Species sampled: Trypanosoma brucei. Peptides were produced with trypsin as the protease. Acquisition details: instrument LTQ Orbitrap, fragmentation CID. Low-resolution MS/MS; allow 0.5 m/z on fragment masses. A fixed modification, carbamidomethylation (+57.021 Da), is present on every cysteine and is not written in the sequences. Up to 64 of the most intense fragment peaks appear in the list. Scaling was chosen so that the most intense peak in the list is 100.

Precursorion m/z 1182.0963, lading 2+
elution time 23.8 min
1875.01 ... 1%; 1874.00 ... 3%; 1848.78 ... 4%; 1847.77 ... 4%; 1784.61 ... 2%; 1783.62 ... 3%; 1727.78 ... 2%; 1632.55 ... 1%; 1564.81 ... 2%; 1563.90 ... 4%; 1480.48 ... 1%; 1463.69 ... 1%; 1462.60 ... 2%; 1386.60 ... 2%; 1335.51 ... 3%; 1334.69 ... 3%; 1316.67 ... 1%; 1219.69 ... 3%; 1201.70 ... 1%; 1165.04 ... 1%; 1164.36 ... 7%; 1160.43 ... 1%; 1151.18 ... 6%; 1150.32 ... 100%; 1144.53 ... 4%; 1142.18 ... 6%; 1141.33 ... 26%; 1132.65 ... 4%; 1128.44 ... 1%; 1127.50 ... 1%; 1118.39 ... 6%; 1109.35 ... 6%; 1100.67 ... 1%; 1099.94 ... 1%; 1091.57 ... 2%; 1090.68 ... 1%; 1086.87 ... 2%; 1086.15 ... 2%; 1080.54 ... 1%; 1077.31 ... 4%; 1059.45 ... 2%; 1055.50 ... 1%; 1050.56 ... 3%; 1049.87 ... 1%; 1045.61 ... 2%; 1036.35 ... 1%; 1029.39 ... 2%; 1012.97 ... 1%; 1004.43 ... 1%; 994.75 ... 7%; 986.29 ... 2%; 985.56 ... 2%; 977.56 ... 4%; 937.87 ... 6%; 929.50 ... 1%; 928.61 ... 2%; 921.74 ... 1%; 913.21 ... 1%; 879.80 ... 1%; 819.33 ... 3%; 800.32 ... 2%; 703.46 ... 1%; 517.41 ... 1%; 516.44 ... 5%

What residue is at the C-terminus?
The residue is lysine (K).

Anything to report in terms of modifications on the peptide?
Reportable modification: yes; oxidation on M2.

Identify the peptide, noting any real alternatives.
VM[Oxidation]ENPNVTKDELSASTDKLQK
Match probability: 99%

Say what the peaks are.
516.44 = y4, 517.41 = y4 isotope, 800.32 = b7, 819.33 = y7, 977.56 = y9, 985.56 = y18-H2O++, 994.75 = y18++, 1029.39 = b9, 1132.65 = y20++, 1144.53 = b10, 1219.69 = y11, 1334.69 = y12, 1335.51 = y12 isotope, 1563.90 = y14, 1564.81 = y14 isotope, 1847.77 = b17, 1848.78 = b17 isotope, 1874.00 = y17, 1875.01 = y17 isotope

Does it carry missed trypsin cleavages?
The missed-cleavage count is 2, with no cut after K9 and K18.